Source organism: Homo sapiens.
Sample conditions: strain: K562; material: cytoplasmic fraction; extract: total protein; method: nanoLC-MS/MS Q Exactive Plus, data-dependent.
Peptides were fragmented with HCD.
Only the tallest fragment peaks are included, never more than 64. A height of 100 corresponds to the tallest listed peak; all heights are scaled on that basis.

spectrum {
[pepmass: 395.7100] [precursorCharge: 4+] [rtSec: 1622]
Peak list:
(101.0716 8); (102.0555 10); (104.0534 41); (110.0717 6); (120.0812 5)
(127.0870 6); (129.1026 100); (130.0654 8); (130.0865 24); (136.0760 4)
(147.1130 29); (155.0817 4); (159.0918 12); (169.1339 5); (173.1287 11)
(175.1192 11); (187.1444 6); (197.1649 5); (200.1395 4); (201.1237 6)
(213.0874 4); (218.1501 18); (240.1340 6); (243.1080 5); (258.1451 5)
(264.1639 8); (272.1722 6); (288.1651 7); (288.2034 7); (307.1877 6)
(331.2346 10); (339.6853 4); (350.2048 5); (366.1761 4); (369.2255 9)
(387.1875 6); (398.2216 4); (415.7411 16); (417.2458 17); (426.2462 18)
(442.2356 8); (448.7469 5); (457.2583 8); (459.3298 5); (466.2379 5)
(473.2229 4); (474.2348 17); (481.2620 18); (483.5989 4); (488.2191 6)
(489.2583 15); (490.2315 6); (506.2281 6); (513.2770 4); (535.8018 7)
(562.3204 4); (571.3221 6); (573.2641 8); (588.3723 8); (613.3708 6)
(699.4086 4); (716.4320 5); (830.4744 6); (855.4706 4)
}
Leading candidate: M[Oxidation]KETIMNQEKLAK 0.90; alternatively MKETIM[Oxidation]NQEKLAK 0.05
Localization is not certain.
PTMs: oxidation on M1; Theoretical neutral mass: 1578.8109 Da; Precursor mass error: -0.0 ppm; Share of listed intensity explained: 52%; Bonds covered: 9 of 12; Taxon: Homo sapiens; Measured neutral mass: 1578.811 Da; Residues the ladder does not order: M1-T4
Identified fragments (top candidate):
147.1130 → y1
218.1501 → y2
331.2346 → y3
459.3298 → y4
588.3723 → y5
716.4320 → y6
830.4744 → y7
415.7411 → y7 2+
481.2620 → y8 2+
506.2281 → b4
129.1026 → y1-H2O
130.0865 → y1-NH3
200.1395 → y2-H2O
201.1237 → y2-NH3
699.4086 → y6-NH3
350.2048 → y6-NH3 2+
488.2191 → b4-H2O
101.0716 → immonium Q
102.0555 → immonium E
104.0534 → immonium M